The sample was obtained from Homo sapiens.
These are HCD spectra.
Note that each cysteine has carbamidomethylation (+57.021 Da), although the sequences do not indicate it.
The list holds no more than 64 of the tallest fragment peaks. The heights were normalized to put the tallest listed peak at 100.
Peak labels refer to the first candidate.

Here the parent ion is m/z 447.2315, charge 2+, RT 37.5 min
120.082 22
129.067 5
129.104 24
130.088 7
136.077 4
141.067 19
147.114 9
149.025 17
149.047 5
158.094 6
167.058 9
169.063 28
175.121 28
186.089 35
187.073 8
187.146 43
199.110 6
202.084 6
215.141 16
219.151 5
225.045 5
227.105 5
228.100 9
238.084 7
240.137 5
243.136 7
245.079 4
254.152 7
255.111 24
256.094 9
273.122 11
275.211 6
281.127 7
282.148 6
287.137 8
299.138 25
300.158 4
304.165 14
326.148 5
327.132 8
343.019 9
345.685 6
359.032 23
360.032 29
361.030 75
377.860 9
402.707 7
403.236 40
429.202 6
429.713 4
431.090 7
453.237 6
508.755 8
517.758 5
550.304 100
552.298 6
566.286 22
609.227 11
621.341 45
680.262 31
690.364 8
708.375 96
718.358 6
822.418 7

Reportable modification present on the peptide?
Negative.

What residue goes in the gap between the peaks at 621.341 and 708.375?
Difference 87.034, in line with serine (S) (residue mass 87.032).

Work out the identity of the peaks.
550.30 is y4, 708.38 is y6, 621.34 is y5, 403.24 is y3, 186.09 is b2, 175.12 is y1, 169.06 is b2-NH3, 255.11 is b3-H2O, 120.08 is F immonium, 304.17 is y2, 273.12 is b3, 256.09 is b3-NH3, 690.36 is y6-H2O, 287.14 is y2-NH3, 327.13 is b4-NH3, 402.71 is y7-H2O++, 822.42 is y7, 158.09 is a2, 345.69 is y6-H2O++, 202.08 is int NS, 326.15 is b4-H2O

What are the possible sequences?
ANSAFVER (almost certain)

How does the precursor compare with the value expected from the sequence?
From the calculated m/z, 447.2274, an error of +9.1 ppm follows.

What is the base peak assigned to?
The peak at m/z 550.304 belongs to y4, i.e. the last 4 residues (FVER), charge 1+.

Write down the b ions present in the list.
b2 and b3.

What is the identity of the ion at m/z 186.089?
The ion b2 accounts for m/z 186.089: the first 2 residues (AN), charge 1+.